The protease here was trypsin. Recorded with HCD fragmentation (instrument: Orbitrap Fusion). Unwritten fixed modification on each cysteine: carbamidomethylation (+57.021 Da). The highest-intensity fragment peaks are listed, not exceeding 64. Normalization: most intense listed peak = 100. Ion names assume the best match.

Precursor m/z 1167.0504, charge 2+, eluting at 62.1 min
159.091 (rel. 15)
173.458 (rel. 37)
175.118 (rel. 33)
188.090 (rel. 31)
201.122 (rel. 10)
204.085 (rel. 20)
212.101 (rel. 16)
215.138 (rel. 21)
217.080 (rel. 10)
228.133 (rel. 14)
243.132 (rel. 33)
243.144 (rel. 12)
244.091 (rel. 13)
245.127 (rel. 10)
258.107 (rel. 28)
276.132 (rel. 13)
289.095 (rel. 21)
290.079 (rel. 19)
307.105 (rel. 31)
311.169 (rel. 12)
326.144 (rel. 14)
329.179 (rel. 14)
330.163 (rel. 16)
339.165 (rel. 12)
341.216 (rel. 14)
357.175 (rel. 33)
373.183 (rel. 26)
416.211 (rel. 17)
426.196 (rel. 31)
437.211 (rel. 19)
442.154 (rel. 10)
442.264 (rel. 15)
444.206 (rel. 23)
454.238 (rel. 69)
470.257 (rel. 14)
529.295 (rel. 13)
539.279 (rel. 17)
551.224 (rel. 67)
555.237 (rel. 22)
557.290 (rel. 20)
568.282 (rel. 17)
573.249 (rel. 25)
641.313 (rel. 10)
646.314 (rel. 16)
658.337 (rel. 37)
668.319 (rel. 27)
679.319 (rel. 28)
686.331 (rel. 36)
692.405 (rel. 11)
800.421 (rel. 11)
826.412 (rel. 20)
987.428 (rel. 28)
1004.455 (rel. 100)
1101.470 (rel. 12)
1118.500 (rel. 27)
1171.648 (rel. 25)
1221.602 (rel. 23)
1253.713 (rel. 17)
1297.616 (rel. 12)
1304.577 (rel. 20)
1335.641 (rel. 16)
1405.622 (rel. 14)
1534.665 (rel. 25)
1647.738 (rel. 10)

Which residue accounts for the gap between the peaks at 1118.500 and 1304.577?
The gap is 186.077, which matches tryptophan (W), residue mass 186.079.

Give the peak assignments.
| m/z | ion |
|---|---|
| 307.105 | y2 +QC |
| 551.224 | y4 +PF |
| 679.319 | y5 +K |
| 1004.455 | y8 +PNN |
| 1118.500 | y9 +N |
| 1304.577 | y10 +W |
| 1405.622 | y11 +T |
| 1534.665 | y12 +E |
| 1647.738 | y13 +I |
| 243.132 | b2 +IE |
| 330.163 | b3 +S |
| 573.249 | b6 +EGG |
| 686.331 | b7 +L |
| 289.095 | y2-H2O |
| 290.079 | y2-NH3 |
| 987.428 | y8-NH3 |
| 1101.470 | y9-NH3 |
| 555.237 | b6-H2O |
| 668.319 | b7-H2O |
| 215.138 | a2 |
| 658.337 | a7 |
| 212.101 | int NP |
| 217.080 | int ES |
| 228.133 | int GGL |
| 243.144 | int NK |
| 244.091 | int EGG |
| 245.127 | int PF |
| 276.132 | int FQ |
| 326.144 | int NPN |
| 341.216 | int GGLI |
| 357.175 | int EGGL |
| 373.183 | int PFQ |
| 454.238 | int PNNK |
| 159.091 | immonium W |

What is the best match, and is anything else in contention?
IESEGGLIETWNPNNKPFQC, firm

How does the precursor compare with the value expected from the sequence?
Theoretical m/z 1167.0470; mass error +2.9 ppm.

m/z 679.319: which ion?
mz=679.319; ion=y5; description=the last 5 residues (KPFQC), charge 1+